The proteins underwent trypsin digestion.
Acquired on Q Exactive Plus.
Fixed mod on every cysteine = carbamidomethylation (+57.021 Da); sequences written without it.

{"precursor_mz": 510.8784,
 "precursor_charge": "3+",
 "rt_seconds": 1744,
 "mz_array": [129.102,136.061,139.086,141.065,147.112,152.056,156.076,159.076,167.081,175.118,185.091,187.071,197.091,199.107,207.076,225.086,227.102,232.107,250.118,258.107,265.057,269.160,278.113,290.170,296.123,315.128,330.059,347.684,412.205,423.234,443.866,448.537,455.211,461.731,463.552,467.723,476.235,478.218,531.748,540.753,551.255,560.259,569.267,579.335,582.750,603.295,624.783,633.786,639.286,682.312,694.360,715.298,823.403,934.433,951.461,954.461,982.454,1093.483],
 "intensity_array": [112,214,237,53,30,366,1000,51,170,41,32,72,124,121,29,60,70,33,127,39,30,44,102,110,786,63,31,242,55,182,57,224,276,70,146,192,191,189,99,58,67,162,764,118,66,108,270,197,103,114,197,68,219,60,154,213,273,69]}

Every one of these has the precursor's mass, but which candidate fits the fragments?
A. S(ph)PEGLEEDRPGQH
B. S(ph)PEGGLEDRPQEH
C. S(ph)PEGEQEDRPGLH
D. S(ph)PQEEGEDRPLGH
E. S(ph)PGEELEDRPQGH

Chosen: C (S(ph)PEGEQEDRPGLH).

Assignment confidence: 99%
What each peak is:
m/z 156.076: y1
m/z 296.123: b3-H3PO4
m/z 569.267: y10 2+
m/z 455.211: y12 3+
m/z 624.783: y11-H2O 2+
m/z 347.684: y6 2+
m/z 823.403: y7
m/z 633.786: y11 2+
m/z 694.360: y6
m/z 467.723: y8-NH3 2+
m/z 476.235: y8 2+
m/z 478.218: p-H3PO4 3+
m/z 423.234: y4
m/z 167.081: b2-H3PO4
m/z 560.259: y10-H2O 2+
m/z 951.461: y8
m/z 199.107: internal-PE-CO
m/z 579.335: y5
m/z 682.312: y12 2+
m/z 290.170: y5 2+
m/z 639.286: b12-H3PO4 2+
m/z 531.748: y9-H2O 2+
m/z 187.071: internal-EG
m/z 227.102: internal-PE
m/z 582.750: b11-H3PO4 2+
m/z 315.128: internal-GEQ
m/z 934.433: y8-NH3
m/z 540.753: y9 2+
m/z 412.205: y7 2+
m/z 159.076: internal-EG-CO
m/z 269.160: y2
m/z 258.107: internal-EQ
m/z 265.057: b2